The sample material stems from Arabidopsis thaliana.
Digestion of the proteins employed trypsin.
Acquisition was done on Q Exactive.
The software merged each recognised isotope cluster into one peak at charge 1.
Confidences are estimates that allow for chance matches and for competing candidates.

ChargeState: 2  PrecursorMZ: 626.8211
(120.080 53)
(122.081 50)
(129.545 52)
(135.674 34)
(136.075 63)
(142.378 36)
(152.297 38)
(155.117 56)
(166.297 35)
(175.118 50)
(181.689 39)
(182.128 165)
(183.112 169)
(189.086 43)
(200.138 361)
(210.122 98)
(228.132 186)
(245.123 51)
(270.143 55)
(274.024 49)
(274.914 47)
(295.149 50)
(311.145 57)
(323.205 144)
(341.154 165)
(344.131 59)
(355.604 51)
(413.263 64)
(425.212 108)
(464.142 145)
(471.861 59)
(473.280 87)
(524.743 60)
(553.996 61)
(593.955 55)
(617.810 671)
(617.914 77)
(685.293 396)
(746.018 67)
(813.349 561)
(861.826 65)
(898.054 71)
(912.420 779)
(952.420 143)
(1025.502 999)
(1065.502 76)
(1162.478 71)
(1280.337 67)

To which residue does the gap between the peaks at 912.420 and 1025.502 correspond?
Gap 113.082: leucine or isoleucine (L/I), residue mass 113.084.

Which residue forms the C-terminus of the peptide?
R = arginine.

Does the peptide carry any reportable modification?
No.

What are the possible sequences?
  QVIVQMEYSR	0.99

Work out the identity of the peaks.
* 136.075 = Imm-Y
* 175.118 = y1
* 200.138 = a2
* 210.122 = b2-H2O
* 228.132 = b2
* 245.123 = y2-NH3
* 323.205 = b3-H2O
* 425.212 = y3
* 617.810 = prec-H2O^2
* 685.293 = y5
* 813.349 = y6
* 912.420 = y7
* 1025.502 = y8

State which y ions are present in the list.
y1, y3, y5, y6, y7 and y8.

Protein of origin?
Ribonuclease TUDOR 1 (TSN1, Q8VZG7), residues 449 to 458 (other genes whose proteins hold it: 2).